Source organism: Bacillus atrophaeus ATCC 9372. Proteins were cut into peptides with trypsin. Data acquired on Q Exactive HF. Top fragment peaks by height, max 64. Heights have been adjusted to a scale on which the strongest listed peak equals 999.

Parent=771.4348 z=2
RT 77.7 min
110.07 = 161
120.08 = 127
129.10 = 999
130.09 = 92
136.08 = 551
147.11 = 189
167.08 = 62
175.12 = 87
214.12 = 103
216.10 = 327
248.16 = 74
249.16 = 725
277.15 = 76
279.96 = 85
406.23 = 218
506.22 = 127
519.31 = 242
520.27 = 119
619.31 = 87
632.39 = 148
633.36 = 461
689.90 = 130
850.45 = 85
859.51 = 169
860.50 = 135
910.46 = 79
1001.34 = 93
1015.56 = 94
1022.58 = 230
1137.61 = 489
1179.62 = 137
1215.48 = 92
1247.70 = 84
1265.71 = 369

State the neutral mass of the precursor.
1540.855 Da, found by subtracting 1.00728 from the m/z and multiplying the difference by 2.

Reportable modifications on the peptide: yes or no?
No.

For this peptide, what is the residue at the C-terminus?
K = lysine.

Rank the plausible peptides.
YIKDYNLILGTTK
Est. probability: 99%

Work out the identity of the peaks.
y1-H2O at 129.10, y1-NH3 at 130.09, imm Y at 136.08, y1 at 147.11, y2 at 248.16, a2 at 249.16, b2 at 277.15, y4 at 406.23, internal-DYNL at 506.22, y5 at 519.31, b4 at 520.27, y6 at 632.39, y11++ at 633.36, y12++ at 689.90, y8 at 859.51, b7 at 910.46, y9 at 1022.58, y10 at 1137.61, y11-H2O at 1247.70, y11 at 1265.71

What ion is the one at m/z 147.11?
The peak at m/z 147.11 belongs to y1, i.e. the last residue (K), charge 1+.

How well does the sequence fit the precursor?
Compared with the calculated m/z (771.4323), the error amounts to +3.2 ppm.